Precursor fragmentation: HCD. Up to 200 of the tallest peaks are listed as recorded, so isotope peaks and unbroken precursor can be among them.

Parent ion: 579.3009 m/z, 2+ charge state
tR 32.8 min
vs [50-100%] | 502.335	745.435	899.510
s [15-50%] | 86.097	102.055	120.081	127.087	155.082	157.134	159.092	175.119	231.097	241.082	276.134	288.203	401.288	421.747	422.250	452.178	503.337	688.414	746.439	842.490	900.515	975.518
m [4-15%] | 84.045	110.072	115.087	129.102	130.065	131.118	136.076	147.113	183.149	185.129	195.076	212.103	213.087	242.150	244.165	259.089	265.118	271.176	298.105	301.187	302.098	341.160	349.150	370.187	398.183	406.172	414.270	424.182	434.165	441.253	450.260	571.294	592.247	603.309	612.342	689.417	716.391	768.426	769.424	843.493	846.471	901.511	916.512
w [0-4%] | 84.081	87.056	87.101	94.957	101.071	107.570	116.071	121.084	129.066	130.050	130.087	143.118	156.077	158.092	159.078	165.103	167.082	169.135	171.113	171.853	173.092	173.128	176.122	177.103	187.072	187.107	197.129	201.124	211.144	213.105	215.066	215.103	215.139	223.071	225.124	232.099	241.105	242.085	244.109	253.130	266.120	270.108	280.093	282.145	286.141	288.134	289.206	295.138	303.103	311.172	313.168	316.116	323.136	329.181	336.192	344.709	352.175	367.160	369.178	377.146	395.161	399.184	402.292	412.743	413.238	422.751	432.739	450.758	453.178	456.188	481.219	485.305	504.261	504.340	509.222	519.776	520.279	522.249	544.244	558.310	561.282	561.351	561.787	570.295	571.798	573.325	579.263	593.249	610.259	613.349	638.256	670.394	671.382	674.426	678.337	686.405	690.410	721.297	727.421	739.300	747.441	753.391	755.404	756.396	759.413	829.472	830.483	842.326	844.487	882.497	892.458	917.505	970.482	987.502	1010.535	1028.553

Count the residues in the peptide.
Number of residues: 10.

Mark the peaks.
y1+ = 175.12 | y2+ = 288.20 | y3+ = 401.29 | y4+ = 502.34 | y5+ = 688.41 | y5++ = 344.71 | y6+ = 745.44 | y7+ = 842.49 | y7++ = 421.75 | y8+ = 899.51 | y8++ = 450.26 | y9+ = 1028.55 | b2+ = 259.09 | b3+ = 316.12 | y1-NH3+ = 158.09 | y2-NH3+ = 271.18 | y4-NH3+ = 485.31 | y5-NH3+ = 671.38 | y6-H2O+ = 727.42 | y7-H2O++ = 412.74 | y7-NH3++ = 413.24 | y8-H2O++ = 441.25 | y9-H2O+ = 1010.54 | b2-H2O+ = 241.08 | b3-H2O+ = 298.11 | b5-H2O+ = 452.18 | b6-H2O+ = 638.26 | b7-H2O+ = 739.30 | a1+ = 102.06 | a2+ = 231.10 | precursor-H2O++ = 570.30 | GP-CO internal = 127.09 | GP internal = 155.08 | EG-CO internal = 159.08 | EG internal = 187.07 | TI-H2O internal = 197.13 | GPG internal = 212.10 | TI internal = 215.14 | GW internal = 244.11 | WT internal = 288.13 | PGW internal = 341.16 | GPGW internal = 398.18 | Imm-E-H2O = 84.05 | Imm-L/I = 86.10 | Imm-W = 159.09 | Imm-L/I M+1 = 87.10 | y1+ M+1 = 176.12 | GPG internal M+1 = 213.11 | a2+ M+1 = 232.10 | b2-H2O+ M+1 = 242.09 | y2+ M+1 = 289.21 | GPGW internal M+1 = 399.18 | y3+ M+1 = 402.29 | y7++ M+1 = 422.25 | y7++ M+2 = 422.75 | y8++ M+1 = 450.76 | b5-H2O+ M+1 = 453.18 | y4+ M+1 = 503.34 | y4+ M+2 = 504.34 | y5+ M+1 = 689.42 | y6+ M+1 = 746.44 | y6+ M+2 = 747.44 | y7+ M+1 = 843.49 | y8+ M+1 = 900.52 | y8+ M+2 = 901.51

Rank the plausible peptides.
{"EEGPGWTILR": "near certain"}

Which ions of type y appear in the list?
y1, y2, y3, y4, y5, y6, y7, y8 and y9.

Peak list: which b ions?
b2 and b3.